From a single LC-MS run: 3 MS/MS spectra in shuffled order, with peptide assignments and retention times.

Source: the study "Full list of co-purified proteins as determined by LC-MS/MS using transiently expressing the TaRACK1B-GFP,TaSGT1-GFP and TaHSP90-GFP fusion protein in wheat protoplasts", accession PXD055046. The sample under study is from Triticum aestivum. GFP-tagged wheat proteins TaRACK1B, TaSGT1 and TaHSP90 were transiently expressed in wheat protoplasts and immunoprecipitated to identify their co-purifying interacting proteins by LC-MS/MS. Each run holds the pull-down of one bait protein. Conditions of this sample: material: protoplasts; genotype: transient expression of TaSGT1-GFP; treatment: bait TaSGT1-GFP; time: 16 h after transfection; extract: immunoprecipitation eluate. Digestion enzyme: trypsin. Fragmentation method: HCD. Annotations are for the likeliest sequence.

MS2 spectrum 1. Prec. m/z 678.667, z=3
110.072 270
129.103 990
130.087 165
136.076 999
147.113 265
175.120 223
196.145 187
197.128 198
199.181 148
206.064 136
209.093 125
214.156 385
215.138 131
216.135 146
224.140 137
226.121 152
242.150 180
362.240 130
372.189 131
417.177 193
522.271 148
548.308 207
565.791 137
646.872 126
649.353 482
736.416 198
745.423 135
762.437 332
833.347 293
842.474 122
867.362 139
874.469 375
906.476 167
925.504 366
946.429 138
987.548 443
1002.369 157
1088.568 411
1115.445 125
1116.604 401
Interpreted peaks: y1 at 147.113, y3 at 362.240, y5 at 548.308, y6 at 649.353, y7 at 762.437, y8 at 925.504, y9 at 1088.568, b7 at 833.347, b7 2+ at 417.177, b8 at 946.429, y1-H2O at 129.103, y1-NH3 at 130.087, int(IT-H2O) at 197.128, int(IT) at 215.138, int(SK) at 216.135, immonium Y at 136.076
ID: M(ox)KEGQNEIYYITGESKK - confident, 99%
RT (min): 23.2

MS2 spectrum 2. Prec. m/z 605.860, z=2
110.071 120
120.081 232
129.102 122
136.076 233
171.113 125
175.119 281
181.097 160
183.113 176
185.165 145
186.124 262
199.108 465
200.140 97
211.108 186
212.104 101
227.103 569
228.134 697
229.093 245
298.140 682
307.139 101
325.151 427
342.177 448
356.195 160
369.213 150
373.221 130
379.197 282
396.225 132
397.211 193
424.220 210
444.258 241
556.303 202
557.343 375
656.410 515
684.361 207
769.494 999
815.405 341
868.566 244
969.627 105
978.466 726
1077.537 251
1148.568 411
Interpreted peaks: y1 at 175.119, y3 at 373.221, y4 at 444.258, y5 at 557.343, y6 at 656.410, y7 at 769.494, y8 at 868.566, y3-NH3 at 356.195, b4-H2O at 325.151, b5-H2O at 424.220
ID: SGPTVLVLAPTR - confident, 99%
RT (min): 43.1

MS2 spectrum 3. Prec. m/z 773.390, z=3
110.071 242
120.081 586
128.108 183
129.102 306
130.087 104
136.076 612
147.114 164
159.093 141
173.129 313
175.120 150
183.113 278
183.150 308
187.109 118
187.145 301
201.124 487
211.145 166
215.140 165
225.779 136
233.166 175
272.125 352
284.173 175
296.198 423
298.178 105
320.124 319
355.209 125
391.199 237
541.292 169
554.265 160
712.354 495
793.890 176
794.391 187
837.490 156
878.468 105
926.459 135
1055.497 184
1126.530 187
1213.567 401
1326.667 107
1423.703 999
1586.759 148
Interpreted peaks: y1 at 147.114, y2 at 284.173, y3 at 355.209, y4 at 541.292, y7 at 926.459, y8 at 1055.497, y9 at 1126.530, y10 at 1213.567, y11 at 1326.667, y12 at 1423.703, y12 2+ at 712.354, y13 at 1586.759, y13 2+ at 793.890, b2 at 201.124, y1-H2O at 129.102, y1-NH3 at 130.087, b2-H2O at 183.113, b3-H2O at 296.198, a2 at 173.129, int(PL-CO) at 183.150, int(TI-CO) at 187.145, int(PL) at 211.145, int(TI) at 215.140, int(GDV) at 272.125, int(PLS) at 298.178, int(FGD) at 320.124, immonium H at 110.071, immonium F at 120.081, immonium Y at 136.076, immonium W at 159.093, y13 2+ isotope at 794.391
ID: VTIFGDVYPLSAEQQEWAHK - confident, 99%
RT (min): 54.3